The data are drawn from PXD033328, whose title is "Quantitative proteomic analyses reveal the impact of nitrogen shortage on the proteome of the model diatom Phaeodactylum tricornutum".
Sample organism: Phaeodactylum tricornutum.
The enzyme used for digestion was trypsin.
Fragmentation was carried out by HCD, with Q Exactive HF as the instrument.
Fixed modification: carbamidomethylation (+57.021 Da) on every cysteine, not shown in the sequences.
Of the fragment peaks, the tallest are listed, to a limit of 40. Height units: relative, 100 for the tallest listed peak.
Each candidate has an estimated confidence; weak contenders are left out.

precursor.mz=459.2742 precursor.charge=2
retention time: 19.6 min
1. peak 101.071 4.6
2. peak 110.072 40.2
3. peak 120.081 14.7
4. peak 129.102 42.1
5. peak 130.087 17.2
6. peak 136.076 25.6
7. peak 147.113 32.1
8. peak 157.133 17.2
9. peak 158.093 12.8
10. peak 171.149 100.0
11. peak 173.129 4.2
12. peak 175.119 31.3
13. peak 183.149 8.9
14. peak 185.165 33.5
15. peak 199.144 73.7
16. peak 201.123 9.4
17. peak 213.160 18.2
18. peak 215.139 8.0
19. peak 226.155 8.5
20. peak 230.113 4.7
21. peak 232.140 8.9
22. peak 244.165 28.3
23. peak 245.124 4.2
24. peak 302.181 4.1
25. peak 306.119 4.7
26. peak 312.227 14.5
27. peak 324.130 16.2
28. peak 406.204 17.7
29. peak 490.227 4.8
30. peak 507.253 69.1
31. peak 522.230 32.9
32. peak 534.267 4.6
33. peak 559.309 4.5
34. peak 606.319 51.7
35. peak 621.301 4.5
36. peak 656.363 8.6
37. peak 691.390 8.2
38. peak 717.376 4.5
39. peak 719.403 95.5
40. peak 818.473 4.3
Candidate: VVLVTGSSR
ID confidence: 0.99
Mods: none | Molecular formula: C39H72N12O13 | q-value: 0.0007 | Species: Phaeodactylum tricornutum | Measured neutral mass: 916.534 Da
Peak annotations: a2 at 171.149 | y7 at 719.403 | b2 at 199.144 | y5 at 507.253 | y6 at 606.319 | int. VL-28 at 185.165 | y1 at 175.119 | int. VL at 213.160 | y4 at 406.204 | b3 at 312.227 | y1-17 at 158.093 | int. VT at 201.123 | y5-17 at 490.227 | y8 at 818.473 | int. VT-28 at 173.129 | y2-17 at 245.124